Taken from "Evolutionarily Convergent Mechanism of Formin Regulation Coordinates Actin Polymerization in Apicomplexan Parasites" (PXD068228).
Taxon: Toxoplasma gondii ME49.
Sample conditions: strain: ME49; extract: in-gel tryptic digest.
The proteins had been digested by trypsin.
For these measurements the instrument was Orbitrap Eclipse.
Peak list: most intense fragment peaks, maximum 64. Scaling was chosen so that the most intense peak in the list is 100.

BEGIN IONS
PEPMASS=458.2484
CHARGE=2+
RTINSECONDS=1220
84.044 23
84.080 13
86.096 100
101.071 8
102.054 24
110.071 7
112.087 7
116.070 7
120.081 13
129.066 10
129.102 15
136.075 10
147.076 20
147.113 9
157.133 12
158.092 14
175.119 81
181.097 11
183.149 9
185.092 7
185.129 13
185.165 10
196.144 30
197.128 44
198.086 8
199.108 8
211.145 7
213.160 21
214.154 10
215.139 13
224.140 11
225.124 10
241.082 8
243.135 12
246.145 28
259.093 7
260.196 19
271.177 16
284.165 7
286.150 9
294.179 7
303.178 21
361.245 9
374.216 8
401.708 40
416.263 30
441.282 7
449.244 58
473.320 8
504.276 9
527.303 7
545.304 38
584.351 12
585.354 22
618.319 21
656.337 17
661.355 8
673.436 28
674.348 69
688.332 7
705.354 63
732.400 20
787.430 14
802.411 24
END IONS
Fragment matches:
- Imm-E-H2O, 84.044
- Imm-L/I, 86.096
- a1, 101.071
- Imm-E, 102.054
- Imm-R-NH3, 112.087
- y1-NH3, 158.092
- y1, 175.119
- a2, 214.154
- b2-H2O, 224.140
- b2-NH3, 225.124
- y2-NH3, 286.150
- y2, 303.178
- y3, 416.263
- precursor-H2O²⁺, 449.244
- y4, 545.304
- y5-H2O, 656.337
- y5, 674.348
- y6, 787.430
Possible sequences: {"QLEELQR": "confident"}
Modified residues: none
Chemical formula: C38H66N12O14
Monoisotopic mass: 914.4821 Da
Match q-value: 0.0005
Observed mass: 914.482 Da